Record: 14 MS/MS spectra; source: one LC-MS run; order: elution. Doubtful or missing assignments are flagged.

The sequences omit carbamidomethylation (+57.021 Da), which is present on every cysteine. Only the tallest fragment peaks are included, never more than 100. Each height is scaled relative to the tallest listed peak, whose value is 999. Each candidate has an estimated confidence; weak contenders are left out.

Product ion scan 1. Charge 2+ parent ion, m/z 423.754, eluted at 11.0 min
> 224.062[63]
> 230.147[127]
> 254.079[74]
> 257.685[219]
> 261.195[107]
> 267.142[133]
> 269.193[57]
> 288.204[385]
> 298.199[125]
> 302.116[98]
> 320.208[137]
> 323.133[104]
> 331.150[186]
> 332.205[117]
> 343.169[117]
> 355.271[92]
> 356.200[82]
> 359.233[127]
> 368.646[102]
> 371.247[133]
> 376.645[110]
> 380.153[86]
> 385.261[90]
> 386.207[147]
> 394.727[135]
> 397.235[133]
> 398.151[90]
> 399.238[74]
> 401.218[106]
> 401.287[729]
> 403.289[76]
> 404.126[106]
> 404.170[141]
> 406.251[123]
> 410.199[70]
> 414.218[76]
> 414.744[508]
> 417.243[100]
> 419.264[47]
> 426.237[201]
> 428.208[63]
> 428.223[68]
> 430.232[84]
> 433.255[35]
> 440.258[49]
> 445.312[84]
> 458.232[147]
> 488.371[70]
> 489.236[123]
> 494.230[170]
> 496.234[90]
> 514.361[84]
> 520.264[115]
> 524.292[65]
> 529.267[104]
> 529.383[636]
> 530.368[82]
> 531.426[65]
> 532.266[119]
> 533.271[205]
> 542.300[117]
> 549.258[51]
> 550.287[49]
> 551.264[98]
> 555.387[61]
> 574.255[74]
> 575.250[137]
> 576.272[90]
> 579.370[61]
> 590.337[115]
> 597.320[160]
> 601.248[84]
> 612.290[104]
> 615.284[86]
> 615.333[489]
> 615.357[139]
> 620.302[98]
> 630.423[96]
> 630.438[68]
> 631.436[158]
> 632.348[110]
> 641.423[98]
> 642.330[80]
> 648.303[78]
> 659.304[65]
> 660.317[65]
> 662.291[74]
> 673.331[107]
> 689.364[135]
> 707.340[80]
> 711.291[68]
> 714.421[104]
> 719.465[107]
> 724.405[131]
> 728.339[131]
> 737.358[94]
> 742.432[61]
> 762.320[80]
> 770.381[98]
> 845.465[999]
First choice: ESTKIIR
Assignment confidence: 0.80
Lower-ranked matches: other (0.20)
Annotated peaks:
288.204,y2
359.233,y6++
401.287,y3
414.744,precursor-H2O++
428.208,b4-H2O
529.383,y4
630.423,y5

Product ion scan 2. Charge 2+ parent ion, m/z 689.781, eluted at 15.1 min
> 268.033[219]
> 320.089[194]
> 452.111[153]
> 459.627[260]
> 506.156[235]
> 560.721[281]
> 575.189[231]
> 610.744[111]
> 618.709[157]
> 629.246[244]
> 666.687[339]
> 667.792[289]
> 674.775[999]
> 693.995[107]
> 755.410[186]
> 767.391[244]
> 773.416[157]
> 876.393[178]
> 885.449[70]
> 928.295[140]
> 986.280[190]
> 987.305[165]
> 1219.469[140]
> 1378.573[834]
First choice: no reliable match

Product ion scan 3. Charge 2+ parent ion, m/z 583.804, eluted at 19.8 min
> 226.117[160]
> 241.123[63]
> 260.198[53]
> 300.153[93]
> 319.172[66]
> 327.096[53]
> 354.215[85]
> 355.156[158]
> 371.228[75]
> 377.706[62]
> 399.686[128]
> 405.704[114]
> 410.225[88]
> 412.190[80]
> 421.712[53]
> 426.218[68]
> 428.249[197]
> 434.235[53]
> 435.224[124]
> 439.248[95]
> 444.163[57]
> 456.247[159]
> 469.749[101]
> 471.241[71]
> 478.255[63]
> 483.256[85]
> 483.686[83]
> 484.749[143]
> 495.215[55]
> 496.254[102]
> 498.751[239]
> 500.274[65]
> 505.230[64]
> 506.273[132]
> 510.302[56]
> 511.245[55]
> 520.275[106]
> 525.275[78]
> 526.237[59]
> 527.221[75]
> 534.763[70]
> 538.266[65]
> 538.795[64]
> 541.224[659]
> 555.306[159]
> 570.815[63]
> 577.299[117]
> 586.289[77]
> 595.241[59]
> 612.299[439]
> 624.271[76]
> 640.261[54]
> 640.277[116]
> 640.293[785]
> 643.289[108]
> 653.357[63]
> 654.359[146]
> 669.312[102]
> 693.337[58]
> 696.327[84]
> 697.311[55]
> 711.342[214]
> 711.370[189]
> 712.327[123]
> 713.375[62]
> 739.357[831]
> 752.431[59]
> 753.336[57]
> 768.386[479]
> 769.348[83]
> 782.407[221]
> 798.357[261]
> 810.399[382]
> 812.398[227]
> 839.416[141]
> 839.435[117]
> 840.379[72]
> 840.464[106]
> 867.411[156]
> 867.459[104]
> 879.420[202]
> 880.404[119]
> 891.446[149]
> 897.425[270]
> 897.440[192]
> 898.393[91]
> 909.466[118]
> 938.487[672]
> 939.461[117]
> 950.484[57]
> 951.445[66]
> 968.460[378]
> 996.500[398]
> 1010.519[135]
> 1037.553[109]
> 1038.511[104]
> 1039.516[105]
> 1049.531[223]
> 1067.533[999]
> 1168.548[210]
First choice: no peptide assigned

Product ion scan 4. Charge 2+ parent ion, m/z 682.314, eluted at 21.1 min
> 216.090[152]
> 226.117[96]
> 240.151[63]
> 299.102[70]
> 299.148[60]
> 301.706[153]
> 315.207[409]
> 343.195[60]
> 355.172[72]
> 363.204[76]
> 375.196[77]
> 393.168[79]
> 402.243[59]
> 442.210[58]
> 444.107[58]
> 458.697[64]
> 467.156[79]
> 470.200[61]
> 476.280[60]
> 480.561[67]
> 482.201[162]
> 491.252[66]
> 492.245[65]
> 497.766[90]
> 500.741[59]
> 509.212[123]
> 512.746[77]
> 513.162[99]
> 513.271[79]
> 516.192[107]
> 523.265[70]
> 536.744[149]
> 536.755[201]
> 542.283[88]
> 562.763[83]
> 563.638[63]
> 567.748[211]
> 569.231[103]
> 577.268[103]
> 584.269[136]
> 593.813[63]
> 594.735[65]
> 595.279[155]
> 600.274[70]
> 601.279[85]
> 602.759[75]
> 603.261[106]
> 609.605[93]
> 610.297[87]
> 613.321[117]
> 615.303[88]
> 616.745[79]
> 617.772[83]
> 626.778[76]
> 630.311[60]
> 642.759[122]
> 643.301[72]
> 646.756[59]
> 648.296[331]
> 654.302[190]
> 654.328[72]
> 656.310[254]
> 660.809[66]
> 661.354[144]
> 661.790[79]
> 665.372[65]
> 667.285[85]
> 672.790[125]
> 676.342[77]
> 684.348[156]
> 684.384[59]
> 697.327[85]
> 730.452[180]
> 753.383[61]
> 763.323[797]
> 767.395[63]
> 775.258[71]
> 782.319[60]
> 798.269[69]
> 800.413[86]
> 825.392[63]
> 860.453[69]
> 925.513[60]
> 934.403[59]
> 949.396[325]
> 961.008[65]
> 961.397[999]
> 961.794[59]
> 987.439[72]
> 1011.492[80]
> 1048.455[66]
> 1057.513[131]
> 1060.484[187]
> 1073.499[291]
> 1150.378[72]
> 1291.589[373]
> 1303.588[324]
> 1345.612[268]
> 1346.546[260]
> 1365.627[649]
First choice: no confident match

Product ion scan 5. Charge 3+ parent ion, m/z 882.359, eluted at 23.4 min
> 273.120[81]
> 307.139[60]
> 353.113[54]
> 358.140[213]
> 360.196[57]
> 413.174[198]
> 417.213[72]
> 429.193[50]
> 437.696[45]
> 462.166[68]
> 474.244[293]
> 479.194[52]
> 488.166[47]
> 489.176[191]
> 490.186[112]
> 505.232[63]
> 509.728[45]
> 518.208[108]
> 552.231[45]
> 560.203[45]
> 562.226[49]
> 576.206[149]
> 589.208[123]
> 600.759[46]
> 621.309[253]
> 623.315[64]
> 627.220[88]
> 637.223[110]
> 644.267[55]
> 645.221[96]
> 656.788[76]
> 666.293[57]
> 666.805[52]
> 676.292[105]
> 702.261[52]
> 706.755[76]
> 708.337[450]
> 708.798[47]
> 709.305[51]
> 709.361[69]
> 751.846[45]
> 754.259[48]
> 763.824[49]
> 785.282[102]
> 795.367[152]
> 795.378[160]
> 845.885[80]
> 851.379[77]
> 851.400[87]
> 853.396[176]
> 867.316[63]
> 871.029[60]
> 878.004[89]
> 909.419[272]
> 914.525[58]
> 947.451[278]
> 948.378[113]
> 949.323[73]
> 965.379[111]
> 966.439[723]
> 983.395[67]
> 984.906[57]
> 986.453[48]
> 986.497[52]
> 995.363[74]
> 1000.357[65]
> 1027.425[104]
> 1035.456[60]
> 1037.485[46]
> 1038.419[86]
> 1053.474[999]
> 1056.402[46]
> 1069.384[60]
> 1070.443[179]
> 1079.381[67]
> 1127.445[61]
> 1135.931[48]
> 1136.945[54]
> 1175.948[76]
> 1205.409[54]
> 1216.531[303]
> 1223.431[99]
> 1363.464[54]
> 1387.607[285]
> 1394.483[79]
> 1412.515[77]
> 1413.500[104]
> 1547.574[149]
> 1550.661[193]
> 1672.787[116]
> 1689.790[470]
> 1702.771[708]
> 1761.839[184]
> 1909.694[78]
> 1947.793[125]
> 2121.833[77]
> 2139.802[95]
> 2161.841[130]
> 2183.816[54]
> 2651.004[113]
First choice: unidentified

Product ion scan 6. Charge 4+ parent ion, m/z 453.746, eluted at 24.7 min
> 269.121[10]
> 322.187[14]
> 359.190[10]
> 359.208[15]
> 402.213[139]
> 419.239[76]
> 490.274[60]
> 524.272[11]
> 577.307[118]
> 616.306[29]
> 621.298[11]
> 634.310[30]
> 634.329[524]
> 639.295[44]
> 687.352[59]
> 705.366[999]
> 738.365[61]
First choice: unidentified
Part of the spectrum fits: SLAGSAPFR (2+), giving y2 322.187, y3 419.239, y4 490.274, y5 577.307, y6 634.329, y7 705.366

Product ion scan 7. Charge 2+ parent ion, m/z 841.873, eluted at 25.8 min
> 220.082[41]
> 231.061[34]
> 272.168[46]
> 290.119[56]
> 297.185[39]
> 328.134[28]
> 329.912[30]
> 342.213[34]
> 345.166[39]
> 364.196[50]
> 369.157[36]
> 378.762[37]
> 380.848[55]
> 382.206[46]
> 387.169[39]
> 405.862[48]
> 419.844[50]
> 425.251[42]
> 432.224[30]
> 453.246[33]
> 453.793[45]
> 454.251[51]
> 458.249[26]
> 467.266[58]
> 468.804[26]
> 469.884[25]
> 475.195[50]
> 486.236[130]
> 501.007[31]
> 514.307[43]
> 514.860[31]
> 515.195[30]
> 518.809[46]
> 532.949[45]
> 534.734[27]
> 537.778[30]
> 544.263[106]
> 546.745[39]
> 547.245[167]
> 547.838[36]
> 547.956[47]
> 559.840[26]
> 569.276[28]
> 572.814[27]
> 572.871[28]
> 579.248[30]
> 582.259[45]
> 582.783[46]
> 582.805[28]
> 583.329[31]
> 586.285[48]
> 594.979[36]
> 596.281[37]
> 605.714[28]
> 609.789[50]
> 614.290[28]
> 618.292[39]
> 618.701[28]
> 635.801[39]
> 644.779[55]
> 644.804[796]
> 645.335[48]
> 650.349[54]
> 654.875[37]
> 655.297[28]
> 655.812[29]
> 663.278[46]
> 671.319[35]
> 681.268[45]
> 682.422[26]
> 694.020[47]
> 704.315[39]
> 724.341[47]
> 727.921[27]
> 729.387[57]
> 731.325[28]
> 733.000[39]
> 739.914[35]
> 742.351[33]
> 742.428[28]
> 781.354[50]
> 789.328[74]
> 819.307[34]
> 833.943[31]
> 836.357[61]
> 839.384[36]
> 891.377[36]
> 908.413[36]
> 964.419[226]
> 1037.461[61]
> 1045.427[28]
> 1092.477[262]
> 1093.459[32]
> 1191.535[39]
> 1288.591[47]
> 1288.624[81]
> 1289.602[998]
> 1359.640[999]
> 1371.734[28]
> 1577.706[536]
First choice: unassigned

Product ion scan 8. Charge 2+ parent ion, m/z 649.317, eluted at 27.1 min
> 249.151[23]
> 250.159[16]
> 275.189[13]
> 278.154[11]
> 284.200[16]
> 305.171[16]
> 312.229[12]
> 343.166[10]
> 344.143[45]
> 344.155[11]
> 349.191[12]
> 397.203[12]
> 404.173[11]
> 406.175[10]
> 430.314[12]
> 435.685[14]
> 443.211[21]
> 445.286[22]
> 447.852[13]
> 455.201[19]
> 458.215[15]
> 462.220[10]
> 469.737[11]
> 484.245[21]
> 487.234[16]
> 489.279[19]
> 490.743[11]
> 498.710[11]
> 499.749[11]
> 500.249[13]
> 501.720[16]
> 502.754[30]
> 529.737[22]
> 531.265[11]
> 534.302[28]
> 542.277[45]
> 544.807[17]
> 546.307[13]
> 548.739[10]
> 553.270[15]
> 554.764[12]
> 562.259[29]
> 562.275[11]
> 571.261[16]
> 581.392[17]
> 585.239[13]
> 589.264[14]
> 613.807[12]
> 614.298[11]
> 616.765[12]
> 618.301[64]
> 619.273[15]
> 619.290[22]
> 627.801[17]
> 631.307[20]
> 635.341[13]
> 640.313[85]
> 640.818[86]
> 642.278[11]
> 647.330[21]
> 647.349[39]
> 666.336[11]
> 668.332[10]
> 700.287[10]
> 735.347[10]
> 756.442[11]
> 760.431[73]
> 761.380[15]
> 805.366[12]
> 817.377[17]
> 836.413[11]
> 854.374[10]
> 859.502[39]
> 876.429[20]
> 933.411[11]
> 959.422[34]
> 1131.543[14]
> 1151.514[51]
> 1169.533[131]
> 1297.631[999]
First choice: no confident match

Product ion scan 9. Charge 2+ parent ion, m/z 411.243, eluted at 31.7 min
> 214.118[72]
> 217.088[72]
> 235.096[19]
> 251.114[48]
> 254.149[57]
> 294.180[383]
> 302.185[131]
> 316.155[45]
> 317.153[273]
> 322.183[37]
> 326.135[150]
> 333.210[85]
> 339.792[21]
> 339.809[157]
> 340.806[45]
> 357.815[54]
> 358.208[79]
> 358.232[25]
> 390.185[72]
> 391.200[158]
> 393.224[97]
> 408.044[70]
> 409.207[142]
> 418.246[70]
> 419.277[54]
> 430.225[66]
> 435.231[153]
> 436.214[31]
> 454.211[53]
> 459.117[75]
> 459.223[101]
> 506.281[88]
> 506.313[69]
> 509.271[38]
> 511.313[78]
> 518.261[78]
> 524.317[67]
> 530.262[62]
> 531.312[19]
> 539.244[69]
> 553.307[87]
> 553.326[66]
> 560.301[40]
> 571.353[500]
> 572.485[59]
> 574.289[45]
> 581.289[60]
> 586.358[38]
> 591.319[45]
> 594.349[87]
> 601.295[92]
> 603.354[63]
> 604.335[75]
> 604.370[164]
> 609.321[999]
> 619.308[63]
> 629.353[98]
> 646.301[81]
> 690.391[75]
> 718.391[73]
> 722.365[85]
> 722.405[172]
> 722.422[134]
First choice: VLTVDFK
Assignment confidence: 0.65
Lower-ranked matches: other (0.35)
Annotated peaks:
294.180,y2
391.200,y3-H2O
409.207,y3
591.319,y5-H2O
609.321,y5
722.405,y6

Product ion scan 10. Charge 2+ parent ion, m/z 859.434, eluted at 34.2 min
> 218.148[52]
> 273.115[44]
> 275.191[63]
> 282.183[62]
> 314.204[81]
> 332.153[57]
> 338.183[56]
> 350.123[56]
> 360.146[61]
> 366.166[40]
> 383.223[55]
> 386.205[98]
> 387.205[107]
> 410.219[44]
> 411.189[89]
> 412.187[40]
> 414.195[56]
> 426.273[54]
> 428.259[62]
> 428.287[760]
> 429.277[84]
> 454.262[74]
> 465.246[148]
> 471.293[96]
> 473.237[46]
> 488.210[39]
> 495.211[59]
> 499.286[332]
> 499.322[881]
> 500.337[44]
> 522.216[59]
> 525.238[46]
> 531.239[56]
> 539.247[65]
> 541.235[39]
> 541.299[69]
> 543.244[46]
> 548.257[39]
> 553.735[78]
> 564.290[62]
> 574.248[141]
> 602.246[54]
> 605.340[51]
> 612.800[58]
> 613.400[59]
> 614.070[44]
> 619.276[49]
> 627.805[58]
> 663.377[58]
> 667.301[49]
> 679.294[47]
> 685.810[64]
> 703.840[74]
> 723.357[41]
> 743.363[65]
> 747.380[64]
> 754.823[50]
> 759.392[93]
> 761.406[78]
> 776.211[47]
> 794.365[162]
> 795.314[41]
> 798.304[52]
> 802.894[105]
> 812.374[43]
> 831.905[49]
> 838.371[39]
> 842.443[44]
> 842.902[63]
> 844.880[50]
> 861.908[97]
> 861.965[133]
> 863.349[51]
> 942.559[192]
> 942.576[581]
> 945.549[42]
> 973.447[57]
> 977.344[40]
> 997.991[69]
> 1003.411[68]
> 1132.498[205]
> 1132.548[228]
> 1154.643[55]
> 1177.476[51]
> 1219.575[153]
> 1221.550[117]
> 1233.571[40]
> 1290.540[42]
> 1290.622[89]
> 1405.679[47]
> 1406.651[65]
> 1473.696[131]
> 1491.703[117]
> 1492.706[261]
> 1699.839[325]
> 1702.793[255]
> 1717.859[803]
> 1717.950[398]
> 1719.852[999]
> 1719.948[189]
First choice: unidentified

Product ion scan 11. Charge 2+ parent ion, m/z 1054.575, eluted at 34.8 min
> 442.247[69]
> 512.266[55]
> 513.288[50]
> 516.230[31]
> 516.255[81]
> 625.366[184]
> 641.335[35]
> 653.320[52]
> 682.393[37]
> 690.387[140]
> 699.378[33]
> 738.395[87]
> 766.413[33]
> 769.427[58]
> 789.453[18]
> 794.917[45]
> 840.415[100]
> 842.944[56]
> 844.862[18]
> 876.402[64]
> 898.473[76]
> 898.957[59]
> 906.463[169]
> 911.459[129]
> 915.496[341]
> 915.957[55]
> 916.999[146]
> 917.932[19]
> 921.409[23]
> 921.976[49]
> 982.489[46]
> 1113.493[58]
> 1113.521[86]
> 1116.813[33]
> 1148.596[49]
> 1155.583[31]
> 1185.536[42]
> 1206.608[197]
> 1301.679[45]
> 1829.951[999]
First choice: not identified

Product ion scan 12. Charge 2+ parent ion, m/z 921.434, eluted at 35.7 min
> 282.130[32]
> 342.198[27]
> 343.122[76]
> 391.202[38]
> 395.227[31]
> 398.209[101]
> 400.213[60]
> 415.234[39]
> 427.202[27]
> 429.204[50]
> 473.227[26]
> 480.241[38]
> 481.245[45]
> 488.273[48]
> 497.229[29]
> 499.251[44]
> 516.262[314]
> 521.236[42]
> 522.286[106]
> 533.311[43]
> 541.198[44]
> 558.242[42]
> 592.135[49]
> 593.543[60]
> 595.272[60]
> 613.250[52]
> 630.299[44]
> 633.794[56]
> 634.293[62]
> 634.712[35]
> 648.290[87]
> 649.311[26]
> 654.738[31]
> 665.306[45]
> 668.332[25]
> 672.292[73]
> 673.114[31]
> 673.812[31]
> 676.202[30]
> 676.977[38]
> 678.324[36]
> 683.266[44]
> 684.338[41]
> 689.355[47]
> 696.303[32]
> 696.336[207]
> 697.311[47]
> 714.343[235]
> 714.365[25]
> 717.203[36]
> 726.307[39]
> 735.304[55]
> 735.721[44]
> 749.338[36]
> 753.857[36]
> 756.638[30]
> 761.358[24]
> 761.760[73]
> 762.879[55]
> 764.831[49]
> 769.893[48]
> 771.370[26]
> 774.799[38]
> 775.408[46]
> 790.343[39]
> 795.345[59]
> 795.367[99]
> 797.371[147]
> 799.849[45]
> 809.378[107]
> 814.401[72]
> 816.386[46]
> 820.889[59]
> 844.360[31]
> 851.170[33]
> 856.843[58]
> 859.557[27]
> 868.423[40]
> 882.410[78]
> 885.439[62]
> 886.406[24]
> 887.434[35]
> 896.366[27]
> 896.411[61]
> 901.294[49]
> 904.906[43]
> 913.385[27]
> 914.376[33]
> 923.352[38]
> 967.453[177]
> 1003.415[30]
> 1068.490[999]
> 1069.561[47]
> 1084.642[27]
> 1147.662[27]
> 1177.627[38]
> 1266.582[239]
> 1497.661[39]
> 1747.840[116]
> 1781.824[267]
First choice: no reliable match

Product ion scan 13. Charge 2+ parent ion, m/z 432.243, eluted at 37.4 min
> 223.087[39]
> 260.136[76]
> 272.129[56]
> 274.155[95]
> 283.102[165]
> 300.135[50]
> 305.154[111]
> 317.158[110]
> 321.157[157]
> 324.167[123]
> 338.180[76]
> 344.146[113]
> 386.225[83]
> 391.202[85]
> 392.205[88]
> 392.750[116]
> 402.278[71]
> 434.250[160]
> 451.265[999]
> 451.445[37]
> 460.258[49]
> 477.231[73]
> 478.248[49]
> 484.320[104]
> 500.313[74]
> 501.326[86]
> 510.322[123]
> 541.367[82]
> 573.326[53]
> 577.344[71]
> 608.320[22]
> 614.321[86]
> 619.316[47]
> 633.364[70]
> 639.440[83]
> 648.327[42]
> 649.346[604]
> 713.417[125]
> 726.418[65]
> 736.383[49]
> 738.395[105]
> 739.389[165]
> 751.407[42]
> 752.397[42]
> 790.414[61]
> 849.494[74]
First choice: no peptide assigned

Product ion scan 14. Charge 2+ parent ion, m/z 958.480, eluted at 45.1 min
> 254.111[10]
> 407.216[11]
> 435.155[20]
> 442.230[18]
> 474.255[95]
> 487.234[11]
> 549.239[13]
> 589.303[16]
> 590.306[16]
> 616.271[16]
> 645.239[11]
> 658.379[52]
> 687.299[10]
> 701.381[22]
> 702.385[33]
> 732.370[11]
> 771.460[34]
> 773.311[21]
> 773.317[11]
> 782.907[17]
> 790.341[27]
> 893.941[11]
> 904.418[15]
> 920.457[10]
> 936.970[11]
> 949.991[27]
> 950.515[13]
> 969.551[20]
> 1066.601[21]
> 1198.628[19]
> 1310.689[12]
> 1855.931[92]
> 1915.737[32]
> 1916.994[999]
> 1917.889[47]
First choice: unknown

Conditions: The sample was obtained from Caulobacter vibrioides NA1000. The digestion used trypsin. Acquired on timsTOF Pro.